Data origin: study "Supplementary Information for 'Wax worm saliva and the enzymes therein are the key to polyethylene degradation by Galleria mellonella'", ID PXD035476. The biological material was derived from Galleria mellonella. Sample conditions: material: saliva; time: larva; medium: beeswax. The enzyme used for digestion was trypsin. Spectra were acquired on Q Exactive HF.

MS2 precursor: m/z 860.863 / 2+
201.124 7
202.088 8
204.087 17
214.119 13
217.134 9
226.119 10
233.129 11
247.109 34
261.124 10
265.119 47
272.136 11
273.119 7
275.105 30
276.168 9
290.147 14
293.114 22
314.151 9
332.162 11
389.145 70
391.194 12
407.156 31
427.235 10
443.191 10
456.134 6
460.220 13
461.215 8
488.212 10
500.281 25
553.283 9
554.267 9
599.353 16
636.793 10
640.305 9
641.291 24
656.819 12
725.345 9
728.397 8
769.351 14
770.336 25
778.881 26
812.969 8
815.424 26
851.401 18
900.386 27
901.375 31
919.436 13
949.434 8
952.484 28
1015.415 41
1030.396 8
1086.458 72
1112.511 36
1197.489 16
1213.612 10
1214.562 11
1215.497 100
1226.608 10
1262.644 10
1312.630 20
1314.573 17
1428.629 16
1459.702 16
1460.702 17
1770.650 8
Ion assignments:
| m/z | ion |
|---|---|
| 290.147 | y2 |
| 391.194 | y3 |
| 554.267 | y4 |
| 641.291 | y5 |
| 770.336 | y6 |
| 901.375 | y7 |
| 1015.415 | y8 |
| 1086.458 | y9 |
| 1215.497 | y10 |
| 1314.573 | y11 |
| 1428.629 | y12 |
| 293.114 | b2 |
| 407.156 | b3 |
| 272.136 | y2-H2O |
| 273.119 | y2-NH3 |
| 1197.489 | y10-H2O |
| 275.105 | b2-H2O |
| 389.145 | b3-H2O |
| 488.212 | b4-H2O |
| 265.119 | a2 |
| 214.119 | int(NV) |
Peptide call: EYNVEANMESYTN(deam)R
Match probability: 98%
PTMs: deamidation on N13
Calculated mass: 1719.7046 Da
Bonds covered: 11 of 13
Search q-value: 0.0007
Source protein: Arylphorin (LOC113516268, Q24995)
Protein's organism: Galleria mellonella